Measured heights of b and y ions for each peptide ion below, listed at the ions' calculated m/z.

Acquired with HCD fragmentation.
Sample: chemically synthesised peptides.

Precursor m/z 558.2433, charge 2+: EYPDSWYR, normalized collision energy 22
175.119 Th / 2 "y1"
293.113 Th / 9 "b2"
338.182 Th / 4 "y2"
390.166 Th / 1 "b3"
412.190 Th / 100 "y6++"
493.722 Th / 2 "y7++"
505.193 Th / 1 "b4"
524.262 Th / 4 "y3"
611.294 Th / 5 "y4"
726.321 Th / 5 "y5"
778.304 Th / 1 "b6"
823.373 Th / 36 "y6"
986.437 Th / 1 "y7"

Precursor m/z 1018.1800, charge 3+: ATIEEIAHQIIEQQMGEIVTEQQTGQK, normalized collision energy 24
147.113 Th / 5 "y1"
173.092 Th / 1 "b2"
275.171 Th / 1 "y2"
332.193 Th / 11 "y3"
415.219 Th / 1 "b4"
433.241 Th / 13 "y4"
460.228 Th / 1 "y8++"
497.254 Th / 1 "b9++"
509.762 Th / 1 "y9++"
544.261 Th / 2 "b5"
553.796 Th / 4 "b10++"
561.299 Th / 8 "y5"
566.304 Th / 3 "y10++"
610.338 Th / 4 "b11++"
657.345 Th / 2 "b6"
659.336 Th / 1 "y12++"
674.859 Th / 7 "b12++"
689.358 Th / 16 "y6"
724.856 Th / 4 "y13++"
728.383 Th / 2 "b7"
738.888 Th / 11 "b13++"
788.885 Th / 3 "y14++"
802.918 Th / 27 "b14++"
818.400 Th / 19 "y7"
852.915 Th / 3 "y15++"
865.441 Th / 3 "b8"
868.438 Th / 20 "b15++"
896.949 Th / 8 "b16++"
917.436 Th / 3 "y16++"
919.448 Th / 61 "y8"
961.470 Th / 24 "b17++"
973.978 Th / 1 "y17++"
993.500 Th / 6 "b9"
1018.012 Th / 22 "b18++"
1018.516 Th / 100 "y9"
1030.520 Th / 1 "y18++"
1067.546 Th / 4 "b19++"
1106.584 Th / 26 "b10"
1118.070 Th / 2 "b20++"
1131.600 Th / 22 "y10"
1163.079 Th / 1 "y20++"
1182.591 Th / 1 "b21++"
1198.597 Th / 1 "y21++"
1219.668 Th / 39 "b11"
1246.620 Th / 1 "b22++"
1260.643 Th / 6 "y11"
1310.650 Th / 2 "b23++"
1317.664 Th / 31 "y12"
1319.661 Th / 5 "y23++"
1348.711 Th / 21 "b12"
1361.174 Th / 1 "b24++"
1448.705 Th / 12 "y13"
1453.714 Th / 1 "b26++"
1476.769 Th / 11 "b13"
1576.764 Th / 2 "y14"
1604.828 Th / 6 "b14"
1704.822 Th / 1 "y15"
1735.868 Th / 4 "b15"
1792.890 Th / 1 "b16"
1921.932 Th / 2 "b17"

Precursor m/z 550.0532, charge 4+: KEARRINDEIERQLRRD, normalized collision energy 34
134.045 Th / 47 "y1"
258.145 Th / 15 "b2"
290.146 Th / 15 "y2"
321.196 Th / 16 "b5++"
405.558 Th / 12 "y9+++"
422.249 Th / 17 "y6++"
434.759 Th / 8 "b7++"
452.241 Th / 4 "b11+++"
492.273 Th / 100 "b8++"
504.274 Th / 45 "b12+++"
543.312 Th / 17 "y8++"
546.961 Th / 8 "b13+++"
556.794 Th / 37 "b9++"
607.834 Th / 24 "y9++"
613.336 Th / 12 "b10++"
636.689 Th / 61 "b15+++"
647.356 Th / 15 "y15+++"
677.857 Th / 35 "b11++"
690.370 Th / 20 "y16+++"

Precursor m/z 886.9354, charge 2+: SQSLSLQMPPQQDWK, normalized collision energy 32
147.113 Th / 5 "y1"
216.098 Th / 16 "b2"
303.130 Th / 10 "b3"
333.192 Th / 4 "y2"
503.246 Th / 4 "b5"
576.278 Th / 3 "y4"
616.330 Th / 10 "b6"
744.389 Th / 3 "b7"
801.389 Th / 13 "y6"
875.429 Th / 5 "b8"
898.442 Th / 100 "y7"
1029.482 Th / 21 "y8"
1157.541 Th / 6 "y9"
1270.625 Th / 7 "y10"
1357.657 Th / 11 "y11"

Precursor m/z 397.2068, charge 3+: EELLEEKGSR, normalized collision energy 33
175.119 Th / 18 "y1"
224.137 Th / 13 "y4++"
259.092 Th / 6 "b2"
262.151 Th / 4 "y2"
288.659 Th / 9 "y5++"
319.172 Th / 47 "y3"
353.180 Th / 25 "y6++"
372.177 Th / 6 "b3"
409.722 Th / 100 "y7++"
447.267 Th / 31 "y4"
466.264 Th / 28 "y8++"
508.251 Th / 17 "b9++"
530.785 Th / 4 "y9++"
576.310 Th / 41 "y5"
705.353 Th / 41 "y6"
818.437 Th / 9 "y7"

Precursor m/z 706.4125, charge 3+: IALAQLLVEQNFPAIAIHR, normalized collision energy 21
175.119 Th / 4 "y1"
185.128 Th / 67 "b2"
298.213 Th / 43 "b3"
305.195 Th / 1 "y5++"
312.178 Th / 7 "y2"
369.250 Th / 27 "b4"
389.240 Th / 38 "y7++"
425.262 Th / 4 "y3"
462.774 Th / 7 "y8++"
496.299 Th / 11 "y4"
497.308 Th / 32 "b5"
519.796 Th / 6 "y9++"
583.825 Th / 13 "y10++"
609.383 Th / 5 "y5"
610.392 Th / 38 "b6"
648.346 Th / 43 "y11++"
680.420 Th / 5 "y6"
697.881 Th / 82 "y12++"
723.476 Th / 25 "b7"
754.423 Th / 100 "y13++"
777.473 Th / 72 "y7"
810.965 Th / 69 "y14++"
822.545 Th / 15 "b8"
874.994 Th / 80 "y15++"
910.513 Th / 90 "y16++"
924.541 Th / 5 "y8"
951.587 Th / 5 "b9"
967.055 Th / 99 "y17++"
1002.573 Th / 35 "y18++"
1038.584 Th / 4 "y9"
1193.689 Th / 10 "b11"
1340.757 Th / 6 "b12"

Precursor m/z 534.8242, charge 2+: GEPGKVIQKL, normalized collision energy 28
132.102 Th / 1 "y1"
187.071 Th / 10 "b2"
260.197 Th / 6 "y2"
284.124 Th / 1 "b3"
341.146 Th / 1 "b4"
364.755 Th / 1 "y6++"
388.255 Th / 2 "y3"
393.266 Th / 1 "y7++"
441.792 Th / 100 "y8++"
469.277 Th / 1 "b9++"
501.340 Th / 2 "y4"
506.314 Th / 1 "y9++"
568.309 Th / 1 "b6"
600.408 Th / 3 "y5"
681.393 Th / 2 "b7"
728.503 Th / 1 "y6"
785.524 Th / 4 "y7"
809.452 Th / 3 "b8"
882.577 Th / 21 "y8"
937.547 Th / 1 "b9"